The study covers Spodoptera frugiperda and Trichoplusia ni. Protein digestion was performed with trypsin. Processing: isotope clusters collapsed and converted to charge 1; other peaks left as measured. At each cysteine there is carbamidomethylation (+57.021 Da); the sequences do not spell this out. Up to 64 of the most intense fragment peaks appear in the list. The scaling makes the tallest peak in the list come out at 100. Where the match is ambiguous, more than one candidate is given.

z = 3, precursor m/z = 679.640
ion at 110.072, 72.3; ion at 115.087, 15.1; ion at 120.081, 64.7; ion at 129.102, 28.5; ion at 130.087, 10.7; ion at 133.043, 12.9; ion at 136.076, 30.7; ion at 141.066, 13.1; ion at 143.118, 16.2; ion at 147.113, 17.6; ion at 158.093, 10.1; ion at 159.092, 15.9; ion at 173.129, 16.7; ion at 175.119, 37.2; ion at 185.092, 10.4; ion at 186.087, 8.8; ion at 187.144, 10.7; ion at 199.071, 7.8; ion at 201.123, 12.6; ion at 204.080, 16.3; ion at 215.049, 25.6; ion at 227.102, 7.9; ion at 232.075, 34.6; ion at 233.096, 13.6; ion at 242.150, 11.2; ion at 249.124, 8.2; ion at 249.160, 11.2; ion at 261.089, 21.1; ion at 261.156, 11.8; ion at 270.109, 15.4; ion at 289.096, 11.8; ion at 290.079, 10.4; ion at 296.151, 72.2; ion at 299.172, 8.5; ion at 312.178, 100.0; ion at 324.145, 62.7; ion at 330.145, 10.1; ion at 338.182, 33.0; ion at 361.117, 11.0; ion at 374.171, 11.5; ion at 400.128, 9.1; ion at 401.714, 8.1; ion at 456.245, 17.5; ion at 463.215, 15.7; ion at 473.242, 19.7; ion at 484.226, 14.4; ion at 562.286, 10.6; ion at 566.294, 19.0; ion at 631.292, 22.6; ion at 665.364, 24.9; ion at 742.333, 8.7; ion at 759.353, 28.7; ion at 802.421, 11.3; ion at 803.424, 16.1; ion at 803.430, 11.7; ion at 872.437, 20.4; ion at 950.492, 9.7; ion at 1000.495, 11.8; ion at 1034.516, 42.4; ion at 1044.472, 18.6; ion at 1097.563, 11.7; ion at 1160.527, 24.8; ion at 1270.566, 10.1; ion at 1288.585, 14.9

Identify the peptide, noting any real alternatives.
ACEFAGIQCQIQFGDHR
Confidence: 0.99

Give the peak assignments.
110.072 = immonium H, 120.081 = immonium F, 133.043 = immonium C(cam), 158.093 = y1-NH3, 175.119 = y1, 204.080 = a2, 232.075 = b2, 242.150 = AGI internal, 299.172 = GIQ internal, 312.178 = y2, 361.117 = b3, 484.226 = y4, 631.292 = y5, 742.333 = y6-NH3, 759.353 = y6, 872.437 = y7, 1000.495 = y8, 1160.527 = y9, 1270.566 = y10-H2O, 1288.585 = y10

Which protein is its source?
Talin-1 (LOC118280010, A0A9R0F135, Spodoptera frugiperda), residues 244 to 260; the same sequence is also encoded elsewhere (other genes: 2).